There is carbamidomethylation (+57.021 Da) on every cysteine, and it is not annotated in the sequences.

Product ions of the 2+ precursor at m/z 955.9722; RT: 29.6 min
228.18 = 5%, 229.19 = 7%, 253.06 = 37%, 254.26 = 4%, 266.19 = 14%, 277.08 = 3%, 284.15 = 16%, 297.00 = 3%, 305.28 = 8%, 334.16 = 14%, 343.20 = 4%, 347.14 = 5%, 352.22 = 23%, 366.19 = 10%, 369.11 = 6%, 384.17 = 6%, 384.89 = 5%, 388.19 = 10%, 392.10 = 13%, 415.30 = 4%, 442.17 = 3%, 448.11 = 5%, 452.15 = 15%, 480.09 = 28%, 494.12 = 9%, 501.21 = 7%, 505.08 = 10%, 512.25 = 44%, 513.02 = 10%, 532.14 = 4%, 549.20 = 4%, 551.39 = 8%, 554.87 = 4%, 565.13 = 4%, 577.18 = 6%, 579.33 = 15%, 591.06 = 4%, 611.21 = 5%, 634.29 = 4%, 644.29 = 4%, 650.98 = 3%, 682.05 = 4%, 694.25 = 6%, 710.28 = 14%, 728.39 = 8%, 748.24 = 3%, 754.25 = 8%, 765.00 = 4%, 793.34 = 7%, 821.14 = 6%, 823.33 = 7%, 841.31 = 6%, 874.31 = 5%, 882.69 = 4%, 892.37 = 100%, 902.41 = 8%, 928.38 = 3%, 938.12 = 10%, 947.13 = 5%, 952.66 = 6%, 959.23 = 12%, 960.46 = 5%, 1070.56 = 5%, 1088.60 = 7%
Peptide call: HDVQVMIEGPGHVPMHK
How sure: confident, 99%
Monoisotopic mass: 1909.9291 Da
Error: +0.4 ppm
Matched intensity: 41%
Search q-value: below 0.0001
Protein match: Phosphomethylpyrimidine synthase (thiC, P45740)
Location: 384-400
Organism: Bacillus subtilis
Precursor neutral mass: 1909.930 Da
Labelled peaks:
284.15  y2
415.30  y3
512.25  y4
611.21  y5
748.24  y6
902.41  y8
253.06  b2
352.22  b3
579.33  b5
710.28  b6
823.33  b7
266.19  y2-H2O
1070.56  y10-H2O
334.16  b3-H2O
551.39  a5
452.15  a4 or y8^2
480.09  b4 or y9^2

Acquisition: organism=Bacillus subtilis subsp. subtilis NCIB 3610 = ATCC 6051 = DSM 10. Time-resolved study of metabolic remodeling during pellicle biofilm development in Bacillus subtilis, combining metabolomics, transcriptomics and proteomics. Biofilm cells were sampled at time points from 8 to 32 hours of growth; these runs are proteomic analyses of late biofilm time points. The protein sample was treated with trypsin for digestion. Fragmentation: HCD. Fragment m/z values are accurate only to about 0.5.